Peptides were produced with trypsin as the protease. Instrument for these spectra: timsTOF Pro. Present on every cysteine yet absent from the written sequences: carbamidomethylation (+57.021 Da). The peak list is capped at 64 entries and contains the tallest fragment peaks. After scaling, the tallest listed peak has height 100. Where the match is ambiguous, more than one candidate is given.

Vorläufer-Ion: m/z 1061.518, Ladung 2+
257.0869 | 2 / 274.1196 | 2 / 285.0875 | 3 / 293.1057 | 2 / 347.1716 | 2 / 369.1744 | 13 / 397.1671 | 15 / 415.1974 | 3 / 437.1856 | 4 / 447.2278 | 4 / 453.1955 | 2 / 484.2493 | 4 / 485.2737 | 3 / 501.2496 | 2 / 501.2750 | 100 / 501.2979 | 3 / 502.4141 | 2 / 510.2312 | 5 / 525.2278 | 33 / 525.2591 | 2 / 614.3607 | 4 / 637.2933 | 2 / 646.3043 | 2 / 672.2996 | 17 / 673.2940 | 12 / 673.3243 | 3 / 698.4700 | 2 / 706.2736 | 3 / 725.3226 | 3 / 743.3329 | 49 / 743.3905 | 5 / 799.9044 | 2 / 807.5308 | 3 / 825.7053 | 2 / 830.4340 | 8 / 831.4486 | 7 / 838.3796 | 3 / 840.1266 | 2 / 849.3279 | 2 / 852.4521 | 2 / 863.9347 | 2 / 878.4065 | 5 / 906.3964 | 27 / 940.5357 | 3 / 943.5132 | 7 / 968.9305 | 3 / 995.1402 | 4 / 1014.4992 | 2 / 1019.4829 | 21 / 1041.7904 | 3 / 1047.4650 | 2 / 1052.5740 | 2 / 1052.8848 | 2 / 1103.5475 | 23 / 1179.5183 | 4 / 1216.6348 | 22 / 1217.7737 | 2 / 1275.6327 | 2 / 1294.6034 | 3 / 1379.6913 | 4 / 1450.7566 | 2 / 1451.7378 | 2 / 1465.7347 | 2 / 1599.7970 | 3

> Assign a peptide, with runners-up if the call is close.
1. [-17.0265]-QGDIQFAYICISEIPQTR (99%)

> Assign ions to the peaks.
274.12  int(IC)
347.17  int(QFA)
369.17  a4
397.17  b4
437.19  int(YIC)
484.25  y4-NH3
501.28  y4
510.23  int(QFAY)
525.23  b5
614.36  y5
672.30  b6
725.32  b7-H2O
743.33  b7
743.39  y6
830.43  y7
878.41  a8
906.40  b8
943.51  y8
1019.48  b9
1103.55  y9
1179.52  b10
1216.63  y10
1379.69  y11